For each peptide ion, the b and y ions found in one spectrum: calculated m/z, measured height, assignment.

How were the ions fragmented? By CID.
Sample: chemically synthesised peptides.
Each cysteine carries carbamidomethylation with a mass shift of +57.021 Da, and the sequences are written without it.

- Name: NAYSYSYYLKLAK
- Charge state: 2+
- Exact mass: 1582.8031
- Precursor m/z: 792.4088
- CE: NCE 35
# m/e, rel_int [%], label
331.234, 13, y3
349.151, 16, b3
436.183, 5, b4
459.329, 8, y4
493.289, 1, y8^2+
572.413, 8, y5
574.821, 2, y9^2+
599.246, 3, b5
618.337, 12, y10^2+
627.295, 3, b10^2+
683.838, 2, b11^2+
686.278, 3, b6
699.869, 100, y11^2+
719.356, 2, b12^2+
735.476, 28, y6
849.341, 2, b7
898.540, 21, y7
985.572, 57, y8
1012.405, 4, b8
1125.489, 5, b9
1148.635, 37, y9
1235.667, 72, y10
1253.584, 4, b10
1366.668, 9, b11
1398.730, 23, y11
1437.705, 14, b12

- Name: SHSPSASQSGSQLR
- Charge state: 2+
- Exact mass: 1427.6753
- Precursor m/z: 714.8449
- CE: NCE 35
# m/e, rel_int [%], label
225.098, 23, b2
288.203, 4, y2
312.130, 27, b3
416.262, 2, y3
496.215, 1, b5
503.294, 2, y4
559.283, 12, y11^2+
560.315, 6, y5
567.252, 5, b6
602.799, 27, y12^2+
647.347, 9, y6
654.284, 2, b7
671.329, 3, y13^2+
775.406, 6, y7
782.343, 5, b8
862.438, 11, y8
869.375, 3, b9
926.396, 2, b10
933.475, 3, y9
1013.428, 1, b11
1020.507, 5, y10
1117.560, 100, y11
1141.487, 2, b12
1204.592, 49, y12
1254.571, 4, b13

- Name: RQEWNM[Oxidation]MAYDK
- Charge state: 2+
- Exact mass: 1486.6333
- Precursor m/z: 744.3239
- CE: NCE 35
# m/e, rel_int [%], label
262.140, 33, y2
414.210, 33, b3
425.203, 50, y3
496.240, 33, y4
600.289, 17, b4
627.281, 17, y5
714.332, 33, b5
861.367, 33, b6
992.408, 33, b7
1063.445, 100, b8
1074.438, 17, y8
1226.508, 67, b9
1341.535, 83, b10

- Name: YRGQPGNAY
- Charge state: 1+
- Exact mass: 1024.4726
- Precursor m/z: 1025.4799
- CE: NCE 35
# m/e, rel_int [%], label
320.172, 6, b2
377.193, 6, b3
505.252, 16, b4
521.235, 77, y5
602.305, 2, b5
649.294, 2, y6
659.326, 3, b6
706.315, 1, y7
773.369, 20, b7
844.406, 24, b8
862.417, 100, y8

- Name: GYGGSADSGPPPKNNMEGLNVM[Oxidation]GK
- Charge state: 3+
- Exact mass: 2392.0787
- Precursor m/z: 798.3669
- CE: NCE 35
# m/e, rel_int [%], label
335.135, 3, b4
351.170, 2, y3
422.167, 3, b5
450.238, 2, y4
493.204, 3, b6
497.738, 3, y9^2+
554.760, 6, y10^2+
564.281, 7, y5
586.273, 3, b13^2+
608.231, 7, b7
611.781, 3, y11^2+
643.294, 4, b14^2+
675.829, 4, y12^2+
677.365, 10, y6
695.263, 8, b8
700.315, 12, b15^2+
724.355, 10, y13^2+
734.387, 37, y7
752.285, 14, b9
765.836, 39, b16^2+
772.882, 20, y14^2+
821.408, 82, y15^2+
830.357, 4, b17^2+
849.919, 58, y16^2+
858.868, 2, b18^2+
863.429, 12, y8
893.435, 66, y17^2+
915.410, 4, b19^2+
946.390, 5, b11
950.948, 56, y18^2+
972.431, 2, b20^2+
986.467, 42, y19^2+
994.470, 9, y9
1021.965, 9, b21^2+
1029.983, 26, y20^2+
1043.443, 2, b12
1058.494, 21, y21^2+
1087.004, 100, y22^2+
1095.483, 7, b22^2+
1108.513, 6, y10
1123.994, 2, b23^2+
1171.538, 2, b13
1222.555, 4, y11
1285.581, 1, b14

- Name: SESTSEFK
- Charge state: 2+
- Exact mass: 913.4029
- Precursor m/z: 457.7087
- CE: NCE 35
# m/e, rel_int [%], label
147.113, 2, y1
217.082, 40, b2
294.181, 7, y2
304.114, 3, b3
405.162, 3, b4
414.193, 2, y7^2+
423.224, 3, y3
492.194, 1, b5
510.256, 5, y4
611.304, 9, y5
621.236, 3, b6
698.336, 100, y6

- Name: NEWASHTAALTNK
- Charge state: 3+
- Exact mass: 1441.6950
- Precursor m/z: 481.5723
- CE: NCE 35
# m/e, rel_int [%], label
244.093, 9, b2
362.203, 2, y3
413.678, 2, b7^2+
428.238, 2, y8^2+
430.172, 5, b3
449.196, 2, b8^2+
471.754, 7, y9^2+
501.209, 1, b4
507.272, 26, y10^2+
546.325, 5, y5
591.781, 15, b11^2+
600.312, 100, y11^2+
617.362, 1, y6
664.833, 3, y12^2+
718.409, 1, y7

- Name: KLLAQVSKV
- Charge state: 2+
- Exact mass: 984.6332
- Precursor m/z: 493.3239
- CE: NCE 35
# m/e, rel_int [%], label
216.644, 31, y4^2+
242.186, 12, b2
246.181, 13, y2
316.192, 2, y6^2+
327.221, 3, b6^2+
333.213, 21, y3
355.270, 19, b3
370.737, 3, b7^2+
426.307, 37, b4
432.282, 16, y4
434.784, 29, b8^2+
554.366, 18, b5
560.340, 13, y5
631.377, 48, y6
653.434, 53, b6
740.466, 79, b7
744.461, 100, y7
857.545, 84, y8
868.561, 19, b8

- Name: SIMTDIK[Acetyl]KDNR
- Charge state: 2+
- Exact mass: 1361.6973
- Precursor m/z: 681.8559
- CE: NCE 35
# m/e, rel_int [%], label
201.123, 9, b2
289.162, 67, y2
332.164, 4, b3
351.698, 2, y5^2+
404.189, 13, y3
408.240, 7, y6^2+
416.218, 1, b7^2+
433.212, 5, b4
465.754, 12, y7^2+
480.265, 1, b8^2+
516.278, 29, y8^2+
532.284, 39, y4
537.779, 2, b9^2+
548.238, 10, b5
581.798, 89, y9^2+
594.800, 3, b10^2+
638.340, 7, y10^2+
661.323, 4, b6
702.389, 40, y5
815.473, 35, y6
831.428, 5, b7
930.500, 34, y7
959.523, 7, b8
1031.548, 33, y8
1074.550, 100, b9
1162.589, 25, y9
1188.593, 8, b10

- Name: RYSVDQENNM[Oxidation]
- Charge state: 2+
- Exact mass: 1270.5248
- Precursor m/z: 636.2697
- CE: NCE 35
# m/e, rel_int [%], label
280.096, 23, y2
320.172, 17, b2
394.139, 27, y3
407.204, 16, b3
439.704, 1, b7^2+
496.725, 5, b8^2+
506.272, 100, b4
523.182, 19, y4
553.747, 45, b9^2+
621.299, 48, b5
651.240, 16, y5
749.358, 80, b6
766.267, 38, y6
865.336, 9, y7
878.400, 61, b7
952.368, 11, y8
992.443, 42, b8
1106.486, 34, b9

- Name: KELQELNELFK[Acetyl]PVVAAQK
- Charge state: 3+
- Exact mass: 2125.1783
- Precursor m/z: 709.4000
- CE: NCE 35
# m/e, rel_int [%], label
258.145, 10, b2
258.661, 2, y5^2+
275.171, 8, y2
308.195, 2, y6^2+
346.208, 18, y3
356.721, 58, y7^2+
371.229, 9, b3
417.246, 42, y4
428.232, 2, b7^2+
441.774, 38, y8^2+
492.753, 17, b8^2+
499.287, 14, b4
515.308, 46, y9^2+
516.314, 40, y5
549.295, 27, b9^2+
571.850, 14, y10^2+
615.382, 47, y6
622.830, 34, b10^2+
628.330, 15, b5
636.372, 13, y11^2+
693.393, 33, y12^2+
712.435, 12, y7
741.414, 15, b6
749.935, 6, y13^2+
756.409, 5, b12^2+
805.943, 12, b13^2+
814.456, 26, y14^2+
855.457, 52, b7
878.486, 4, y15^2+
882.541, 100, y8
890.996, 28, b15^2+
926.514, 15, b16^2+
935.028, 4, y16^2+
984.500, 23, b8
990.544, 29, b17^2+
999.549, 1, y17^2+
1029.609, 59, y9
1097.584, 38, b9
1142.693, 4, y10
1244.652, 23, b10
1271.736, 2, y11
1414.758, 24, b11

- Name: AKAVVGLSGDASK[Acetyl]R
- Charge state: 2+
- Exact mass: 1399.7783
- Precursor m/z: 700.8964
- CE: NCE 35
# m/e, rel_int [%], label
200.139, 2, b2
271.176, 4, b3
320.213, 3, b7^2+
345.224, 3, y2
370.245, 15, b4
381.691, 7, y7^2+
432.257, 10, y3
438.233, 4, y8^2+
466.743, 2, y9^2+
469.313, 22, b5
485.272, 5, b11^2+
503.294, 27, y4
516.278, 3, y10^2+
526.335, 12, b6
528.788, 4, b12^2+
565.812, 1, y11^2+
601.330, 2, y12^2+
613.841, 11, b13^2+
618.321, 7, y5
639.419, 34, b7
665.378, 10, y13^2+
675.342, 36, y6
726.451, 19, b8
762.374, 61, y7
783.472, 5, b9
875.458, 18, y8
898.499, 18, b10
932.480, 100, y9
969.536, 6, b11
1031.548, 54, y10
1056.568, 3, b12
1130.616, 15, y11
1201.654, 23, y12
1226.674, 6, b13

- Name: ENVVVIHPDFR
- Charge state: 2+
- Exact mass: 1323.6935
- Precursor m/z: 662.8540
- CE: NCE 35
# m/e, rel_int [%], label
244.093, 16, b2
322.187, 98, y2
336.167, 7, y5^2+
343.161, 24, b3
392.709, 4, y6^2+
396.224, 9, b7^2+
437.214, 7, y3
442.230, 29, b4
444.751, 4, b8^2+
491.777, 24, y8^2+
502.264, 2, b9^2+
534.267, 96, y4
541.298, 42, b5
598.333, 13, y10^2+
654.382, 82, b6
671.326, 71, y5
784.410, 100, y6
791.441, 56, b7
883.478, 91, y7
982.547, 40, y8
1003.521, 76, b9
1081.615, 4, y9
1150.589, 2, b10

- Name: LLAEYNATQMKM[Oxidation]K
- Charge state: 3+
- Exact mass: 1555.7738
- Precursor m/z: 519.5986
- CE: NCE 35
# m/e, rel_int [%], label
227.175, 11, b2
427.255, 1, b4
484.239, 2, y8^2+
565.770, 6, y9^2+
630.292, 10, y10^2+
665.810, 100, y11^2+
722.352, 13, y12^2+